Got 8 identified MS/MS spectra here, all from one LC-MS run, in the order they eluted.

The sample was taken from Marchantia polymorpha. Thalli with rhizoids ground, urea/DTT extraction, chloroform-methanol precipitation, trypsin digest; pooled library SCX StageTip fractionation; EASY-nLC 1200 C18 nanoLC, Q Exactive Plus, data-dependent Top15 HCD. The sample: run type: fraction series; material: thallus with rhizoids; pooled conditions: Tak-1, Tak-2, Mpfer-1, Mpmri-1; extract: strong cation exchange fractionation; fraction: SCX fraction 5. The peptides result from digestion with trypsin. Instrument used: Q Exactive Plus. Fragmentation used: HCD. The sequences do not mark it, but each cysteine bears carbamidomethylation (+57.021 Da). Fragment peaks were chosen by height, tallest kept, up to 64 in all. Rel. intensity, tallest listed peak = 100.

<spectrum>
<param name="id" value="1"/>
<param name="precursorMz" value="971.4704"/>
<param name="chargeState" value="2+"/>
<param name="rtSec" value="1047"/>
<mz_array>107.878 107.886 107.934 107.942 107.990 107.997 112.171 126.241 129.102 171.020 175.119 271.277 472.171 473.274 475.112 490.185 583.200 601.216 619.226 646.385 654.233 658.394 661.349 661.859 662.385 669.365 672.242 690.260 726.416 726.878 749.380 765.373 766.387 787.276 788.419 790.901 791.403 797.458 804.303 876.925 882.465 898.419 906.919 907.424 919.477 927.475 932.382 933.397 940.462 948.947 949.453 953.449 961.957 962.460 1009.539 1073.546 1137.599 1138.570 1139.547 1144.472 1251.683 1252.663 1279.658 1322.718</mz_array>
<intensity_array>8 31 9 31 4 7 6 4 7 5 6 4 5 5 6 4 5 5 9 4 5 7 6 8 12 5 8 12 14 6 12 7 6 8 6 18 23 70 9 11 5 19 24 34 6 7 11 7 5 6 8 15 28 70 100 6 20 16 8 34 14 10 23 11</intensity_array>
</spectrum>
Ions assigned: y4+ at 473.27, y6+ +PR at 726.42, y7+ +A at 797.46, y9+ +PD at 1009.54, y11+ +NK at 1251.68, y12+ +A at 1322.72, y12++ at 661.86, y14++ +EE at 790.90, y16++ +GD at 876.93, b5+ at 490.19, b6+ +E at 619.23, b7+ +A at 690.26, b8+ +N at 804.30, b9+ +K at 932.38, b11+ +PD at 1144.47, y1-H2O+ at 129.10, b5-H2O+ at 472.17, b6-H2O+ at 601.22, b7-H2O+ at 672.24, b8-NH3+ at 787.28, prec-H2O++ at 961.96, prec-NH3++ at 962.46, y14++ 13C at 791.40
Ranking: {"STGDEEANKPDAPRPTQK picked at isotope +1": "very strong"}
Share of listed intensity explained: 54%
Species: Marchantia polymorpha
Precursor neutral mass: 1940.926 Da (M+1 peak)

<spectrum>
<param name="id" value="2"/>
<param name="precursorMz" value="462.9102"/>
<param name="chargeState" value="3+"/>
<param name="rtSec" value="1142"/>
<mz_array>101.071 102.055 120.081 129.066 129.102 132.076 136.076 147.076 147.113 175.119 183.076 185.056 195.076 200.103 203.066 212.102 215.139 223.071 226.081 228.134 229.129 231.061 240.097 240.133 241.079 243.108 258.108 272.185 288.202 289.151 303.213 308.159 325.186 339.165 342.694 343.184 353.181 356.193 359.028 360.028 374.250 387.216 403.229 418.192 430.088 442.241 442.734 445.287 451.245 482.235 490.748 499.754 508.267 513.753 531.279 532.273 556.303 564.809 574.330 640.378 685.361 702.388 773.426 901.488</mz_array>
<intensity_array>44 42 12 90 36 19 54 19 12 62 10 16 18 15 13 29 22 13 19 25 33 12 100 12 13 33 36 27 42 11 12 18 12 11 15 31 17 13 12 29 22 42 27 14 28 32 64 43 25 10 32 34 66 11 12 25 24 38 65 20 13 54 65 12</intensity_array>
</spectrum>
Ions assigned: y1+ +R at 175.12, y2+ +K at 303.21, y3+ +A at 374.25, y4+ +A at 445.29, y5+ +E at 574.33, y6+ +Q at 702.39, y7+ +A at 773.43, y7++ at 387.22, y8+ +Q at 901.49, y8++ at 451.25, y9++ +N at 508.27, y10++ +L at 564.81, b2+ +EQ at 258.11, y6-NH3+ at 685.36, y6-H2O++ at 342.69, y6-NH3++ at 343.18, y8-H2O++ at 442.24, y8-NH3++ at 442.73, y9-NH3++ at 499.75, b2-H2O+ at 240.10, b2-NH3+ at 241.08, b3-H2O+ at 353.18, a1+ at 102.06, QA internal at 200.10, LN internal at 228.13, NQ internal at 243.11, QLN internal at 356.19, immonium Q at 101.07
Ranking: {"EQLNQAQEAAKR picked at isotope +1": "very strong"}
Share of listed intensity explained: 56%
Precursor neutral mass: 1385.709 Da (M+1 peak)

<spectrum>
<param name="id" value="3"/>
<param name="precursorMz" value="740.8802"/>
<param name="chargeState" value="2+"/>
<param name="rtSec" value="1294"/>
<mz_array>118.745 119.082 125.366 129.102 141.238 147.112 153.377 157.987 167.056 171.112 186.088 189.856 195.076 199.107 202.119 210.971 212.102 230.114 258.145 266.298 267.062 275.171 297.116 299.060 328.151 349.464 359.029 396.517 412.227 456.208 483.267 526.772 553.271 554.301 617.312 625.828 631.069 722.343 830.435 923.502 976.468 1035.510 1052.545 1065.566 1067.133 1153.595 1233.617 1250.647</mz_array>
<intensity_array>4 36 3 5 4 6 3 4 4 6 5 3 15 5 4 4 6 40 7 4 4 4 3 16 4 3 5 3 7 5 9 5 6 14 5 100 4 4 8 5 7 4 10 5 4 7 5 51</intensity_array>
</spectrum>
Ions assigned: y1+ +K at 147.11, y2+ +Q at 275.17, y3+ +H at 412.23, y4+ +A at 483.27, y5+ +A at 554.30, y8+ +QQL at 923.50, y9+ +E at 1052.55, y9++ at 526.77, y10+ +T at 1153.60, y11+ +P at 1250.65, y11++ at 625.83, b2+ +TQ at 230.11, y1-H2O+ at 129.10, y2-NH3+ at 258.15, y9-NH3+ at 1035.51, y11-NH3+ at 1233.62, y11-NH3++ at 617.31, b2-H2O+ at 212.10, a2+ at 202.12, PT-CO internal at 171.11, PT internal at 199.11, PTE internal at 328.15, QPTE internal at 456.21
Ranking: {"TQPTEQQLAAHQK picked at isotope +1": "very strong"}
Share of listed intensity explained: 66%
Species: Marchantia polymorpha
Precursor neutral mass: 1479.746 Da (M+1 peak)

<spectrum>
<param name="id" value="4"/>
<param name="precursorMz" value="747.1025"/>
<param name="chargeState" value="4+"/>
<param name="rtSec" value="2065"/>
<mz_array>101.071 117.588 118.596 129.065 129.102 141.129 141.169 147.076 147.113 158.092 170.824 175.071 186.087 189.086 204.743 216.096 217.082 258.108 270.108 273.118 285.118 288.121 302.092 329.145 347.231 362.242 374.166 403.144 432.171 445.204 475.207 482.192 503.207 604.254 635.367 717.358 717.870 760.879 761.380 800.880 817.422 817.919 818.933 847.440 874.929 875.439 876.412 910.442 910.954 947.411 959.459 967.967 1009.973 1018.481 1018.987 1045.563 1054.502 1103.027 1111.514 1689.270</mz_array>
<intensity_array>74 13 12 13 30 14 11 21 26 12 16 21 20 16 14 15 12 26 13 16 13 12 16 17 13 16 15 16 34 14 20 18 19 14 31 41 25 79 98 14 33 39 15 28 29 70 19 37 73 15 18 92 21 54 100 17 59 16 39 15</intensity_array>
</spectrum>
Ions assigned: y1+ +K at 147.11, y3+ +SK at 362.24, y6+ +SSV at 635.37, y8+ +PD at 847.44, y14++ at 717.36, y15++ +S at 760.88, y16++ +I at 817.42, y17++ +D at 874.93, y18++ +A at 910.44, y19++ +D at 967.97, y20++ +T at 1018.48, b2+ +SS at 175.07, b4+ +QE at 432.17, b5+ +A at 503.21, b6+ +T at 604.25, b10+ at 947.41, y1-H2O+ at 129.10, y9-NH3+ at 959.46, y20-NH3++ at 1009.97, b3-H2O+ at 285.12, a2+ at 147.08, ATD-H2O internal at 270.11, SAN internal at 273.12, ATD internal at 288.12, QEA internal at 329.15, TSAN internal at 374.17, TDAD internal at 403.14, immonium Q at 101.07, y15++ 13C at 761.38, y16++ 13C at 817.92, y20++ 13C at 1018.99
Ranking: {"SSQEATSANATDADISGQSGKEPDSSVSKK picked at isotope +3": "very strong"}
Share of listed intensity explained: 63%
Species: Marchantia polymorpha
Precursor neutral mass: 2984.381 Da (M+3 peak)

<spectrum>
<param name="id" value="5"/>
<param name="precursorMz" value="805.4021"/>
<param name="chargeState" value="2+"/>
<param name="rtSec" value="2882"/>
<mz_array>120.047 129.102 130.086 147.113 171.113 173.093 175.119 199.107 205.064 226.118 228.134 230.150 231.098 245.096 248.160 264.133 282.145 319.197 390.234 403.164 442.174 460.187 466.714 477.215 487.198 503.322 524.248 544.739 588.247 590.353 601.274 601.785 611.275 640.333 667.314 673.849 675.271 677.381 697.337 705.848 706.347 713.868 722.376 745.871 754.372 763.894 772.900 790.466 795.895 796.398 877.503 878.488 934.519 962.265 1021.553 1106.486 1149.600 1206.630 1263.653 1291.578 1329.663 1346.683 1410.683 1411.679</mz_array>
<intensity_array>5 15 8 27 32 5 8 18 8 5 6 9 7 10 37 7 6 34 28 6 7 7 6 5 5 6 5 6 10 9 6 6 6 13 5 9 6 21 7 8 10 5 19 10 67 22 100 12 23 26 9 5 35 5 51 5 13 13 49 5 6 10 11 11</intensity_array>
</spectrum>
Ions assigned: y1+ +K at 147.11, y2+ +T at 248.16, y3+ +A at 319.20, y4+ +A at 390.23, y5+ +L at 503.32, y6+ +S at 590.35, y7+ +S at 677.38, y8+ +L at 790.47, y9+ +S at 877.50, y10+ +G at 934.52, y11+ +S at 1021.55, y12+ +Q at 1149.60, y13+ +G at 1206.63, y14+ +G at 1263.65, y15+ +M[+15.9949] at 1410.68, y15++ at 705.85, y16++ +P at 754.37, b2+ +TP at 199.11, b4+ +M[+15.9949]G at 403.16, b5+ +G at 460.19, b6+ +Q at 588.25, b7+ +S at 675.27, b12+ at 1106.49, y1-H2O+ at 129.10, y1-NH3+ at 130.09, y2-H2O+ at 230.15, y15-CH4SO+ at 1346.68, y15-CH4SO++ at 673.85, y15-NH3++ at 697.34, y16-CH4SO++ at 722.38, b3-CH4SO+ at 282.15, b5-H2O+ at 442.17, b6-CH4SO+ at 524.25, b7-CH4SO+ at 611.28, a2+ at 171.11, prec-CH4SO++ at 772.90, prec-H2O++ at 795.90, AT internal at 173.09, M[+15.9949]G internal at 205.06, PM[+15.9949] internal at 245.10, PM[+15.9949]GGQ internal at 487.20, y15++ 13C at 706.35, prec-H2O++ 13C at 796.40, y15+ 13C at 1411.68
Ranking: {"TPM[+15.9949]GGQSGSLSSLAATK picked at isotope +1": "very strong"}
Share of listed intensity explained: 85%
Precursor neutral mass: 1608.790 Da (M+1 peak)

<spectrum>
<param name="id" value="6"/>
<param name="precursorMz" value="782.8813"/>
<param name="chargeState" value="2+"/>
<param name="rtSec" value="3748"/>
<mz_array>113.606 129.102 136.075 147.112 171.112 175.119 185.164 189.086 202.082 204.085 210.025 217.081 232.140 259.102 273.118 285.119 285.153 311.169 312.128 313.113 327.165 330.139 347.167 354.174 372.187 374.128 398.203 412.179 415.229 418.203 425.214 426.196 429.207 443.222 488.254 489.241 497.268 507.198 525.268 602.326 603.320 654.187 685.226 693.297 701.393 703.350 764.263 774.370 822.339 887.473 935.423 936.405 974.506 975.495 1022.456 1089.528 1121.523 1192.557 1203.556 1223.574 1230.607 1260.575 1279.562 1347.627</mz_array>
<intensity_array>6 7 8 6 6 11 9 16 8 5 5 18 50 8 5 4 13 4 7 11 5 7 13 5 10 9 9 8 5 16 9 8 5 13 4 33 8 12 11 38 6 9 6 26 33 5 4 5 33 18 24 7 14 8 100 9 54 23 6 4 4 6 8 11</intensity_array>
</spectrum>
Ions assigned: y1+ +R at 175.12, y2+ +G at 232.14, y3+ +D at 347.17, y4+ +C at 507.20, y6+ +SV at 693.30, y7+ +E at 822.34, y8+ +L at 935.42, y9+ +S at 1022.46, y10+ +V at 1121.52, y11+ +A at 1192.56, b2+ +LG at 171.11, b3+ +N at 285.15, b4+ +S at 372.19, b5+ +A at 443.22, y3-NH3+ at 330.14, b4-H2O+ at 354.17, b5-H2O+ at 425.21, b5-NH3+ at 426.20, b6-NH3+ at 525.27, a5+ at 415.23, ES-CO internal at 189.09, NS internal at 202.08, ES internal at 217.08, GNS internal at 259.10, NSA internal at 273.12
Ranking: {"LGNSAVSLESVCDGR picked at isotope +1": "strong"}
Share of listed intensity explained: 57%
Species: Marchantia polymorpha
Precursor neutral mass: 1563.748 Da (M+1 peak)

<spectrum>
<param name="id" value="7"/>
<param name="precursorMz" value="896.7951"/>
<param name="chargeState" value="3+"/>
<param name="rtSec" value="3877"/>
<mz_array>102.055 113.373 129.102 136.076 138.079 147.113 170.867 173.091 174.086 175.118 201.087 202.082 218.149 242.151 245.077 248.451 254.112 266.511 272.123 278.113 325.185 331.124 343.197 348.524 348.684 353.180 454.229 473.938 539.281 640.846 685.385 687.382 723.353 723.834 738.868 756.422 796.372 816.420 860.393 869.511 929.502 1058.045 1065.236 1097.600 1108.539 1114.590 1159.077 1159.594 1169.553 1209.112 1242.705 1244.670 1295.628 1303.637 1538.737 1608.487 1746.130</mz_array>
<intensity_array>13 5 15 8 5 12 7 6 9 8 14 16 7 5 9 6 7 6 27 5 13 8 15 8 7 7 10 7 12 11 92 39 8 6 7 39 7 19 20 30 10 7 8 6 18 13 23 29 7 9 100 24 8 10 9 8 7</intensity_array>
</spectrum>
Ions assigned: y1+ +K at 147.11, y6+ at 685.39, y6++ at 343.20, y7+ +A at 756.42, y8+ +L at 869.51, y20++ at 1058.05, y22++ +TT at 1159.08, b2+ +EA at 201.09, b3+ +A at 272.12, b13+ at 1303.64, b17++ at 860.39, y1-H2O+ at 129.10, b3-H2O+ at 254.11, b4-H2O+ at 353.18, b5-H2O+ at 454.23, a1+ at 102.06, a2+ at 173.09, AAV internal at 242.15, PPSEK internal at 539.28
Ranking: {"EAAVTTSTADKDLTADEVLAPPSEKK picked at isotope +1": "strong"}
Share of listed intensity explained: 43%
Species: Marchantia polymorpha
Precursor neutral mass: 2687.363 Da (M+1 peak)

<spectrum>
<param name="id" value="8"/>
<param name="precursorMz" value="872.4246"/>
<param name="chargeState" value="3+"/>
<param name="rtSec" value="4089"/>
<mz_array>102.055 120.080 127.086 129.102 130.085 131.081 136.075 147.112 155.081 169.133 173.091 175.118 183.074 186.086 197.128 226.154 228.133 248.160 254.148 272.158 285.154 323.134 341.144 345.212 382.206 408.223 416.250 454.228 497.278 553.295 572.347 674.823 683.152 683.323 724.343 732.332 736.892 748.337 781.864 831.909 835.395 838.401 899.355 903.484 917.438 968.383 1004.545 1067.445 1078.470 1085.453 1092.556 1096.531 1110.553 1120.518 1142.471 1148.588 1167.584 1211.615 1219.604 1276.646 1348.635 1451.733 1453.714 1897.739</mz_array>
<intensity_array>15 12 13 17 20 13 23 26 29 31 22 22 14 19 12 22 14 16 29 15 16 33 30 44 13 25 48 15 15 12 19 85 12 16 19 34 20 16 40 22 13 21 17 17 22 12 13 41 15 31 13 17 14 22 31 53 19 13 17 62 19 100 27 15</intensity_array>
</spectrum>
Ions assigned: y1+ +K at 147.11, y2+ +T at 248.16, y3+ +P at 345.21, y4+ +A at 416.25, y6+ +GV at 572.35, y9+ +SML at 903.48, y10+ +T at 1004.55, y12+ +GS at 1148.59, y13+ +A at 1219.60, y14+ +G at 1276.65, y16++ +PV at 736.89, b9+ at 899.36, b11+ +SV at 1085.45, b12+ +G at 1142.47, y1-H2O+ at 129.10, y1-NH3+ at 130.09, b10-H2O+ at 968.38, b11-H2O+ at 1067.45, GAG internal at 186.09, VGA internal at 228.13, VGP internal at 254.15, VGAG internal at 285.15, PVGAG internal at 382.21, immonium E at 102.06
Ranking: {"GAEQHM[+15.9949]ASASVGPVGAGSTSMLGVAPTK picked at isotope +1": "strong"}
Share of listed intensity explained: 40%
Precursor neutral mass: 2614.252 Da (M+1 peak)